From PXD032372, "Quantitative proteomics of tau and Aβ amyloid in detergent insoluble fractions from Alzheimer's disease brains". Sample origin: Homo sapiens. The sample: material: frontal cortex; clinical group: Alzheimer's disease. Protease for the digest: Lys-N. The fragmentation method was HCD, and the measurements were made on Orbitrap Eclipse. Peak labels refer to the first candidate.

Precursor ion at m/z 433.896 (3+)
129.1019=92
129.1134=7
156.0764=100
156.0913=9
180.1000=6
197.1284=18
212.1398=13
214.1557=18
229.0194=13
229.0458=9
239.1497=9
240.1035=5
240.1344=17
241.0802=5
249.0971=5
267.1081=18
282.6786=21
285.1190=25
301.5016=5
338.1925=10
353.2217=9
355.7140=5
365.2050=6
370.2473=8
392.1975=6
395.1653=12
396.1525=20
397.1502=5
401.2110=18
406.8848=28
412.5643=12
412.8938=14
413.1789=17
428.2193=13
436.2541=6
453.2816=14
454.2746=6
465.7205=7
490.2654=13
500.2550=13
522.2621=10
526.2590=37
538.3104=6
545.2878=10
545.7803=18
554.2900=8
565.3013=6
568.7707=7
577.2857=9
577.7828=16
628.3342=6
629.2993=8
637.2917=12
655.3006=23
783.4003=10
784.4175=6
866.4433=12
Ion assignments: [(156.0764, "y1"), (526.2590, "y4"), (285.1190, "y2"), (655.3006, "y5"), (396.1525, "y3-NH3"), (267.1081, "y2-H2O"), (240.1344, "b2-NH3"), (413.1789, "y3"), (577.7828, "y9-NH3++"), (453.2816, "b4-CH4SO"), (500.2550, "b4-NH3"), (428.2193, "prec-NH3+++"), (490.2654, "y8-CH4SO++"), (412.5643, "prec-CH4SO+++"), (395.1653, "y3-H2O"), (637.2917, "y5-H2O"), (783.4003, "y6"), (522.2621, "y8++"), (239.1497, "b2-H2O"), (353.2217, "b3-NH3"), (577.2857, "y9-H2O++"), (370.2473, "b3"), (465.7205, "y7++"), (392.1975, "y6++")]
Candidate sequences:
* KQIM[+15.9949]KEIQEH | almost certain
Elemental formula: C55H94N16O18S
Explained intensity: 51%
Backbone bonds with an ion: 8 of 9
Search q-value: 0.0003
Neutral mass: 1298.666 Da